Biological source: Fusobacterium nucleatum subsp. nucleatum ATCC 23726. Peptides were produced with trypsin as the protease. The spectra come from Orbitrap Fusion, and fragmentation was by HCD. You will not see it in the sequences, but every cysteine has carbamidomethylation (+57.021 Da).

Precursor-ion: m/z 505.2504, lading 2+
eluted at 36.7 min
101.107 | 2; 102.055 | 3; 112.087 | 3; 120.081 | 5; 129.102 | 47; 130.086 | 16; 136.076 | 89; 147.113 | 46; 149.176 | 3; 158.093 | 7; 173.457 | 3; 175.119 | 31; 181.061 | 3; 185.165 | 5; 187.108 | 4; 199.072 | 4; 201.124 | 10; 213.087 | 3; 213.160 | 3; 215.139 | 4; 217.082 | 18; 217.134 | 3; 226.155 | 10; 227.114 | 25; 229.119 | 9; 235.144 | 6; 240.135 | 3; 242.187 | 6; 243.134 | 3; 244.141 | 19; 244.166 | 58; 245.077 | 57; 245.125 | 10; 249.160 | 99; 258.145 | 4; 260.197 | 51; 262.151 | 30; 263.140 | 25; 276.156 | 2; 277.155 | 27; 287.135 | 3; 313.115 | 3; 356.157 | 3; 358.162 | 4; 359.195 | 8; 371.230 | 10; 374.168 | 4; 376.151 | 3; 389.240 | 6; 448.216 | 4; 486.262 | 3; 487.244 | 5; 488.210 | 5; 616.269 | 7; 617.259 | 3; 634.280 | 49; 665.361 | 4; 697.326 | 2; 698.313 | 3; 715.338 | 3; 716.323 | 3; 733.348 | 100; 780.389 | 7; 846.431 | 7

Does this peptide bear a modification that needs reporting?
No.

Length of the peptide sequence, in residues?
9 amino acid residues.

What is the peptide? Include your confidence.
1. YIVEGGSER (very strong, 99%)

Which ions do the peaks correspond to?
733.348: y7
249.160: a2
136.076: imm Y
634.280: y6
175.119: y1
277.155: b2
217.082: internal SE
201.124: internal VE-28
229.119: internal VE
158.093: y1-17
846.431: y8
616.269: y6-18
488.210: y5-17
185.165: internal IV-28
448.216: y4
374.168: y3-17
199.072: internal SE-18
716.323: y7-17
112.087: imm R-17
287.135: y2-17
102.055: imm E
213.160: internal IV
715.338: y7-18
617.259: y6-17

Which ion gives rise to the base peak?
m/z 733.348 represents y7, namely the last 7 residues (VEGGSER), charge 1+.